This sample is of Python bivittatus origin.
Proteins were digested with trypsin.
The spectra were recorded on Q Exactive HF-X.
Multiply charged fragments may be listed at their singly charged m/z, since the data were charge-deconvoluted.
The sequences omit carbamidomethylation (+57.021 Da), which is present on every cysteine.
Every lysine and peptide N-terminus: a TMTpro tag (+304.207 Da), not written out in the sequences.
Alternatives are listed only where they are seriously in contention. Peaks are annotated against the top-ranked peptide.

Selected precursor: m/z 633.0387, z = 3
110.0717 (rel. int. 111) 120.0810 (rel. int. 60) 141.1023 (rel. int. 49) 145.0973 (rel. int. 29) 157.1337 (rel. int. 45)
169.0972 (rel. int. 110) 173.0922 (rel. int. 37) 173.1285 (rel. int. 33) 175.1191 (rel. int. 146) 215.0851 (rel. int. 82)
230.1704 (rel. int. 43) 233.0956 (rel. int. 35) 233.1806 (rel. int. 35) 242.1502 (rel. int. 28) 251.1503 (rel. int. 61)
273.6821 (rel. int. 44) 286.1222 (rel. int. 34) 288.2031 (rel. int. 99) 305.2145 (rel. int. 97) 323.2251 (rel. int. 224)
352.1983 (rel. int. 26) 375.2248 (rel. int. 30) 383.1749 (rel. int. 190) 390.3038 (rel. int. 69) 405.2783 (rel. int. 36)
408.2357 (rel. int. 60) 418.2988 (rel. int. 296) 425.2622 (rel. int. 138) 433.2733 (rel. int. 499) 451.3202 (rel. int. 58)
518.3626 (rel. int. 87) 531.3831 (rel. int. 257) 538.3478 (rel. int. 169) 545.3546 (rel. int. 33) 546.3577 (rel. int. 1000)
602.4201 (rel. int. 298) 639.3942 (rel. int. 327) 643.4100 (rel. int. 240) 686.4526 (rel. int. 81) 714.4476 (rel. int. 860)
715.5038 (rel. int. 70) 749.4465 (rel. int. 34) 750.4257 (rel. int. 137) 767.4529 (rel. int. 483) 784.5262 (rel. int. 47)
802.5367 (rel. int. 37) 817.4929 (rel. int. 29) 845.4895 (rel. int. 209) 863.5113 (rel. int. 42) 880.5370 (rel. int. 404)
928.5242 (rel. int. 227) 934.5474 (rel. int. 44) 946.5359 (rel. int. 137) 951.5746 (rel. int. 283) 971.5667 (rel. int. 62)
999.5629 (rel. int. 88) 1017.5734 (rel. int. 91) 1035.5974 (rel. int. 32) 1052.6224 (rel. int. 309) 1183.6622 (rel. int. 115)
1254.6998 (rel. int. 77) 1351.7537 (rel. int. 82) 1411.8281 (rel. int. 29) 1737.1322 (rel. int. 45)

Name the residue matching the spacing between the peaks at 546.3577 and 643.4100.
The two peaks differ by 97.0523; this matches proline (P), residue mass 97.0528.

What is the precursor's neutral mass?
The m/z less the proton mass (1.00728), all multiplied by 3, is 1896.094 Da.

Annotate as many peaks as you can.
m/z 175.1191: y1
m/z 288.2031: y2
m/z 425.2622: y3
m/z 538.3478: y4
m/z 639.3942: y5
m/z 767.4529: y6
m/z 880.5370: y7
m/z 951.5746: y8
m/z 1052.6224: y9
m/z 1183.6622: y10
m/z 1254.6998: y11
m/z 1351.7537: y12
m/z 433.2733: b1
m/z 546.3577: b2
m/z 643.4100: b3
m/z 714.4476: b4
m/z 845.4895: b5
m/z 946.5359: b6
m/z 1017.5734: b7
m/z 408.2357: y3-NH3
m/z 749.4465: y6-H2O
m/z 750.4257: y6-NH3
m/z 375.2248: y6-H2O^2
m/z 863.5113: y7-NH3
m/z 934.5474: y8-NH3
m/z 1035.5974: y9-NH3
m/z 928.5242: b6-H2O
m/z 999.5629: b7-H2O
m/z 405.2783: a1
m/z 518.3626: a2
m/z 686.4526: a4
m/z 817.4929: a5
m/z 141.1023: internal PA-CO
m/z 145.0973: internal TA-CO
m/z 169.0972: internal PA
m/z 173.0922: internal TA
m/z 215.0851: internal MT-H2O
m/z 233.0956: internal MT
m/z 242.1502: internal LQ
m/z 251.1503: internal LH
m/z 352.1983: internal TLH
m/z 110.0717: immonium H
m/z 305.2145: whole tag

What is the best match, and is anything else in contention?
#1 QLPAMTALQTLHLR (0.99)

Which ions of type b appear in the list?
b1, b2, b3, b4, b5, b6 and b7.

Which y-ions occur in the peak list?
y1, y2, y3, y4, y5, y6, y7, y8, y9, y10, y11 and y12.